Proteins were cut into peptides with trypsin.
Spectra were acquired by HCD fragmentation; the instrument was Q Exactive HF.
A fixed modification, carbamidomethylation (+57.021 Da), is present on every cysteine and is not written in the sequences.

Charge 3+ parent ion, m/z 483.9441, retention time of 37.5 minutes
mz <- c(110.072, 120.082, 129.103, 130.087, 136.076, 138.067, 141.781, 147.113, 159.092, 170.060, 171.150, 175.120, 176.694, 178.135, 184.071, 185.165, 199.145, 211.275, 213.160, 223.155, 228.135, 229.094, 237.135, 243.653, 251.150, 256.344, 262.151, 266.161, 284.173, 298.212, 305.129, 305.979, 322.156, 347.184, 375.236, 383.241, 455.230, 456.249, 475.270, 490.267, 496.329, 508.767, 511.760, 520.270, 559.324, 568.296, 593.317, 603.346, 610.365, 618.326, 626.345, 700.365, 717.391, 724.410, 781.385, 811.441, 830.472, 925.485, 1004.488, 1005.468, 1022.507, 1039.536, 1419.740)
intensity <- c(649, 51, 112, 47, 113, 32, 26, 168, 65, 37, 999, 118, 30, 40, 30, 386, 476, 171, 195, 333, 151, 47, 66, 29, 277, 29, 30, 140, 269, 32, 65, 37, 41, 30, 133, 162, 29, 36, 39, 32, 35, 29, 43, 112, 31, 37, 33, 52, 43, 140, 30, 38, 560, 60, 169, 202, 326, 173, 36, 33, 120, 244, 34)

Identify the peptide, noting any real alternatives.
  VVVLNNSNNIVHK (prob. 0.99)

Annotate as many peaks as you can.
{"110.072": "immonium H", "129.103": "y1-H2O+", "130.087": "y1-NH3+", "147.113": "y1+", "171.150": "a2+", "185.165": "int VL-CO", "199.145": "b2+", "213.160": "int VL", "228.135": "int LN", "229.094": "int NN", "237.135": "int VH", "266.161": "y2-H2O+", "284.173": "y2+", "298.212": "b3+", "383.241": "y3+", "496.329": "y4+", "511.760": "y9-NH3++", "520.270": "y9++", "568.296": "y10-NH3++", "610.365": "y5+", "626.345": "y11++", "724.410": "y6+", "811.441": "y7+", "925.485": "y8+", "1022.507": "y9-NH3+", "1039.536": "y9+"}
Likely co-fragmented peptide: HLNIDLSR [z=2] - y1+ 175.120, b2+ 251.150, y2+ 262.151, y3+ 375.236, y5+ 603.346, y6+ 717.391, y7+ 830.472